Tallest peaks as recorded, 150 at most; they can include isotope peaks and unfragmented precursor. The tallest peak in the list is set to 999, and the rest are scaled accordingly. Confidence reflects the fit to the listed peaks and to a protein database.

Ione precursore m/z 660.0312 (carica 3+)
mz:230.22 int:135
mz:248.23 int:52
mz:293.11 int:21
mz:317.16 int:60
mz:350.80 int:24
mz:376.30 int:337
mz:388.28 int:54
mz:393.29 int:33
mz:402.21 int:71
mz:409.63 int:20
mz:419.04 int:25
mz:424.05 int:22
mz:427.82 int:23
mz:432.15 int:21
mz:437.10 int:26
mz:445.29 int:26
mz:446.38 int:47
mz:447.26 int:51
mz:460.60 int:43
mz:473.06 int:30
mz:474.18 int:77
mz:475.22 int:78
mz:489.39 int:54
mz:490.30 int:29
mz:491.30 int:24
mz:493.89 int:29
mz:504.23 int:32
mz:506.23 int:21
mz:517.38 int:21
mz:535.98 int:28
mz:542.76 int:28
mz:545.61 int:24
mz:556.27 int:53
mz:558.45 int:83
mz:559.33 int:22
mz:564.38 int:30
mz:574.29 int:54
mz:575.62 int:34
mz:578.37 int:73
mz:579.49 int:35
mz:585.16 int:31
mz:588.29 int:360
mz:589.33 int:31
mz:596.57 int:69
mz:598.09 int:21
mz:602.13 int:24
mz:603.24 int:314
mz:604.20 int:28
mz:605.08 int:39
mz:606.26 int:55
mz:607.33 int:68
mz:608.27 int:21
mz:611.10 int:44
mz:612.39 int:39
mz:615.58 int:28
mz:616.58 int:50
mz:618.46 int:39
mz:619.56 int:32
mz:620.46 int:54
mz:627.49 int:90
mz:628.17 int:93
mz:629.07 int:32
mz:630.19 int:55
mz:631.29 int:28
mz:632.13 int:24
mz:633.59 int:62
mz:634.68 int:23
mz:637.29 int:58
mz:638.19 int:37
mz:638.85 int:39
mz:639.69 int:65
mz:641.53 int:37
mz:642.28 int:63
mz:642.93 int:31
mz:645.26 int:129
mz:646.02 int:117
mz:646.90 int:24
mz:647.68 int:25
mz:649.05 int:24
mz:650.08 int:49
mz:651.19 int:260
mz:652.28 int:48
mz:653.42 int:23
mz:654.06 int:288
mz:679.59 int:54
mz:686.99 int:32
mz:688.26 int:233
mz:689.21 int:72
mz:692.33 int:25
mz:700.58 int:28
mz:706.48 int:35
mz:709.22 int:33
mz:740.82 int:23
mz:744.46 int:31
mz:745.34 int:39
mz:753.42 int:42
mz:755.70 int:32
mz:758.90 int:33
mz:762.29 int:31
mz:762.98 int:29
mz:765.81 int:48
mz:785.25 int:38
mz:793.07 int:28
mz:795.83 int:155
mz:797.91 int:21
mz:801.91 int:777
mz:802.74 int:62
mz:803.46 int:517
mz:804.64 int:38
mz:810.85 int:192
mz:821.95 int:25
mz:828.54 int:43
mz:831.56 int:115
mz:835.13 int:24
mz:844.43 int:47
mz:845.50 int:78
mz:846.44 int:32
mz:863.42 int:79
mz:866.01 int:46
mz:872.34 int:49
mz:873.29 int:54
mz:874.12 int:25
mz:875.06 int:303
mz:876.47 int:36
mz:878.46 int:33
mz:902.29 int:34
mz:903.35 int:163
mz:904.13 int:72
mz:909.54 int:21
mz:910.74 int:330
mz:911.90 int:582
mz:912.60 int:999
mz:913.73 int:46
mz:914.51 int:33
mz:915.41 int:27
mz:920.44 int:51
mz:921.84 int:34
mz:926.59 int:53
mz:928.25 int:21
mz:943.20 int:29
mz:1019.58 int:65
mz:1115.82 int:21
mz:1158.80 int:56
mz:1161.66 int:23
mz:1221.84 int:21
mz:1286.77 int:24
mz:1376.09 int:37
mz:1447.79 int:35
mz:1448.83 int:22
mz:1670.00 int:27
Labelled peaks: b13++ (801.91); y5 (803.46); b9++ (588.29); y1 (376.30); b4 (603.24); parent-H2O+++ (654.06); y10++ or y4-H2O (688.26); b7-NH3 (903.35); y12++ (795.83); y13++ (831.56); b10-H2O++ (628.17); y8++ (558.45); b6 (863.42); y3 (578.37); b8 (1019.58); b1 (317.16); b2 (388.28); b3 (489.39); b7 (920.44); y5 13C (804.64); y3 13C (579.49); y4 (706.48); b4 13C (604.20)
Interpretation: [+229.1629]-SATNPYGVRPQSDK[+229.1629]
Assignment confidence: secure, 99%
Could also be: n/a
Elemental formula: C80[13C]8H142N22[15N]2O27
Theoretical neutral mass: 1977.0685 Da
Mass error: +1.6 ppm
Bond coverage: 11 of 13
Protein's organism: Paratrimastix pyriformis

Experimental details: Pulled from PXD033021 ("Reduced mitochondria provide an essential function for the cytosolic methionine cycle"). Sample species: Paratrimastix pyriformis. Conditions of this sample: material: cells; tmt channels: differential centrifugation subcellular fractions (LOPIT). Protein digestion was performed with trypsin. Instrument: Orbitrap Fusion; fragmentation: CID. Fragment m/z values are accurate only to about 0.5.